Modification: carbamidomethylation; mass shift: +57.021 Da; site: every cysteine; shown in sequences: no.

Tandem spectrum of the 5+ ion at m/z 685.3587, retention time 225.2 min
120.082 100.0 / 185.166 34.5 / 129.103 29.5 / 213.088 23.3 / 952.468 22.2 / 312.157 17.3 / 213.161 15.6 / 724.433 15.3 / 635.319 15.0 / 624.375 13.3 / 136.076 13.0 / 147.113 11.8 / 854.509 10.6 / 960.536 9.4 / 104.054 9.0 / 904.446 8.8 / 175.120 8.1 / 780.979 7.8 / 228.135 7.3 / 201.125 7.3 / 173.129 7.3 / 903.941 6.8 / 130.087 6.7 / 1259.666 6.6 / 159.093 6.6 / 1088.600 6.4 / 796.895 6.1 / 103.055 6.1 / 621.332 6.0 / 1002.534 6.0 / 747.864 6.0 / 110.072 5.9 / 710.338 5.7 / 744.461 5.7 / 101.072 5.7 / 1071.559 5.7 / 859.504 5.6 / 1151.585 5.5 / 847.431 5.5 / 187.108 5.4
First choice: VIASMTVGKDVSALFPDVVNCMQTDNLELKK
ID confidence: fair, 80%
Runners-up: VIAAMTVGKDVSSLFPDVVNCMQTDNLELKK - speculative, 5%
The fragments do not clearly separate these candidates.
Peak identities (first sequence):
101.072 → immonium Q
104.054 → immonium M
120.082 → immonium F
129.103 → y1-H2O+
130.087 → y1-NH3+
147.113 → y1+
173.129 → int TV-CO
185.166 → a2+
187.108 → int VS
201.125 → int TV
213.088 → int PD
213.161 → b2+
228.135 → int NL
312.157 → int PDV
621.332 → b13-H2O++
635.319 → y16+++
744.461 → y6+
796.895 → y13++
903.941 → y15++
904.446 → y15++ isotope
952.468 → y16++
960.536 → y8+
1002.534 → b10+
1071.559 → y9-NH3+
1088.600 → y9+
1259.666 → b13+

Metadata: Species: Homo sapiens. The sample: material: cell line; strain: IOSE397. Protease for the digest: trypsin. The technique used to fragment the peptides was HCD.